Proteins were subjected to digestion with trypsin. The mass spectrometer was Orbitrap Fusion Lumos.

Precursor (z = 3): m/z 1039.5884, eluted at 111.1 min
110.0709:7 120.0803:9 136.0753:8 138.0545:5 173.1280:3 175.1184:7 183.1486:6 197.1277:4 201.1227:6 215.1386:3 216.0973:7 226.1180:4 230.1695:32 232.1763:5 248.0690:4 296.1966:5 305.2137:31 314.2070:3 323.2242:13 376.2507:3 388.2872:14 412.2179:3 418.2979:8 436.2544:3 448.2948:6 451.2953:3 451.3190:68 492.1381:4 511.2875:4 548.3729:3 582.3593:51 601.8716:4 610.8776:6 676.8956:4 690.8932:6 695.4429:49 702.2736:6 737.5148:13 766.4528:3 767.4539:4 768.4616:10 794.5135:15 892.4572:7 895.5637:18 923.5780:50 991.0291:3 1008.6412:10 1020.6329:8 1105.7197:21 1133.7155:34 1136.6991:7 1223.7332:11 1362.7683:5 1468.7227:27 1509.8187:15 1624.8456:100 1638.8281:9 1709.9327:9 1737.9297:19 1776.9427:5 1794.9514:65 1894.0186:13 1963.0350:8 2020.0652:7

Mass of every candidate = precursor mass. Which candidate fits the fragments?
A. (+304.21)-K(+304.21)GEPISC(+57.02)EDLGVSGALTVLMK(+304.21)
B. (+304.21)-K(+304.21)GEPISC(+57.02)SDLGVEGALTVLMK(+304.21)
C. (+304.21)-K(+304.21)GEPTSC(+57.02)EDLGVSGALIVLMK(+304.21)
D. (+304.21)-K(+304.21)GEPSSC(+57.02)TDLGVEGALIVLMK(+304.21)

(+304.21)-K(+304.21)GEPISC(+57.02)EDLGVSGALTVLMK(+304.21) (A).

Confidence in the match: secure
Fragment ions: 451.3190 [y1], 582.3593 [y2], 695.4429 [y3], 794.5135 [y4], 895.5637 [y5], 1008.6412 [y6], 1136.6991 [y8], 1223.7332 [y9], 737.5148 [b1], 923.5780 [b3], 1020.6329 [b4], 1133.7155 [b5], 610.8776 [b6^2], 690.8932 [b7^2], 1509.8187 [b8], 1624.8456 [b9], 1737.9297 [b10], 1794.9514 [b11], 1894.0186 [b12], 991.0291 [b13^2], 601.8716 [b6-H2O^2], 1362.7683 [b7-H2O], 1776.9427 [b11-H2O], 1963.0350 [b13-H2O], 2020.0652 [b14-H2O], 1105.7197 [a5], 1709.9327 [a10], 173.1280 [int(IS-CO)], 197.1277 [int(LT-H2O)], 201.1227 [int(IS)], 215.1386 [int(LT)], 216.0973 [int(SGA)], 248.0690 [int(SC(+57.02))], 296.1966 [int(LTV-H2O)], 314.2070 [int(LTV)], 492.1381 [int(SC(+57.02)ED)], 702.2736 [int(PISC(+57.02)ED)], 305.2137 [tag ion]